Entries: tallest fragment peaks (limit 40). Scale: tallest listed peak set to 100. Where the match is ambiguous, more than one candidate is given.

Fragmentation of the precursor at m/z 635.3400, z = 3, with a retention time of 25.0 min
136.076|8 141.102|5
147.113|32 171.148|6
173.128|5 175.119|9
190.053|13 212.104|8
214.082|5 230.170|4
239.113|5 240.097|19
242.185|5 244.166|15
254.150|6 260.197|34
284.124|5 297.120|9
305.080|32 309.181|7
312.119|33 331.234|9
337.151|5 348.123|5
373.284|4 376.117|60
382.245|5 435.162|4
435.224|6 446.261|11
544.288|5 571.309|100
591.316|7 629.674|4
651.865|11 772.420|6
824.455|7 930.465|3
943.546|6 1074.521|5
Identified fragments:
147.113,y(1)
239.113,b(2)-H2O
240.097,b(2)-NH3
242.185,y(2)-H2O
260.197,y(2)
297.120,b(3)-NH3
373.284,y(3)
651.865,y(12) 2+
943.546,y(8)
ID: QQGSSLSGSKDNVELILK as its M+1 isotope (likely) or Q(deam)QGSSLSGSKDNVELILK (unlikely)
Taxon: Homo sapiens

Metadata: Sample species: Homo sapiens. Pilot study comparing proteomics quantification strategies (label-free, tandem mass tag labelling and data-independent acquisition) on lung squamous cell carcinomas and adjacent lung tissues. This dataset is the label-free arm: four tumour and four adjacent non-tumour tissue samples, each split into 12 basic reversed-phase fractions and injected in duplicate. The sample: material: lung tissue; clinical group: adjacent non-tumor lung; method: label-free LC-MS/MS, Q Exactive, basic reversed-phase fractionation; fraction: bRPLC fraction 01. Enzyme used for proteolysis: trypsin. Dissociation method: HCD.